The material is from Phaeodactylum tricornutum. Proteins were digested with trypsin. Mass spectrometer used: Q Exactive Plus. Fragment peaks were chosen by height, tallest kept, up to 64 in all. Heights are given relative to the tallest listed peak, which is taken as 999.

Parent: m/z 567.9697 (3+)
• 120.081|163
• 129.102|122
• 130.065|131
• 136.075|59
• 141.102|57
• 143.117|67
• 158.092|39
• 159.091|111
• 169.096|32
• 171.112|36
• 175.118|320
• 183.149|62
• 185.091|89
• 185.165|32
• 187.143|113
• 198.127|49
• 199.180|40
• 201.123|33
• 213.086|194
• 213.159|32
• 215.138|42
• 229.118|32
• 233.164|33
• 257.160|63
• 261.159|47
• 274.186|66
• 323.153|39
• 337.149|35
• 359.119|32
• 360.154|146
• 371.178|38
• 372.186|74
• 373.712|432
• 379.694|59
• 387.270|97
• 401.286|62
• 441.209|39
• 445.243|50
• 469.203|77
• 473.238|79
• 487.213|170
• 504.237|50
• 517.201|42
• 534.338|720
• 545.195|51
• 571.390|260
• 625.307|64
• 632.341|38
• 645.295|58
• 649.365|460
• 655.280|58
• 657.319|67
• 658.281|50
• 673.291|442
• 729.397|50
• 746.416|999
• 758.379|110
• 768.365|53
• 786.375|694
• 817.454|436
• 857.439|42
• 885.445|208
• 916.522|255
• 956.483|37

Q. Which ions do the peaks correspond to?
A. y1 +R 175.118 | y2 +V 274.186 | y3 +L 387.270 | y4 +F 534.338 | y5 +D 649.365 | y6 +P 746.416 | y6++ 373.712 | y7 +A 817.454 | y8 +V 916.522 | b4 372.186 | b5 +D 487.213 | b6 +W 673.291 | b6++ 337.149 | b7 +L 786.375 | b8 +V 885.445 | b9 +A 956.483 | y1-NH3 158.092 | y2-NH3 257.160 | y5-NH3 632.341 | y6-NH3 729.397 | b2-NH3 169.096 | b5-H2O 469.203 | b6-H2O 655.280 | b7-H2O 768.365 | a6 645.295 | a7 758.379 | int(VA-CO) 143.117 | int(VA) 171.112 | int(PD-CO) 185.091 | int(LV-CO) 185.165 | int(PD) 213.086 | int(LV) 213.159 | int(FL-CO) 233.164 | int(FL) 261.159 | int(GGED) 359.119 | int(PDF) 360.154 | int(PDFL) 473.238 | F immonium 120.081 | W immonium 159.091

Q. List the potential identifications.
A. KGGEDWLVAPDFLVR (confident)

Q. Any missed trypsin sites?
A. Number missed: 1, directly after K1.

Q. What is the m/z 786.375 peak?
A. The signal at m/z 786.375 corresponds to b7, namely the first 7 residues (KGGEDWL), charge 1+.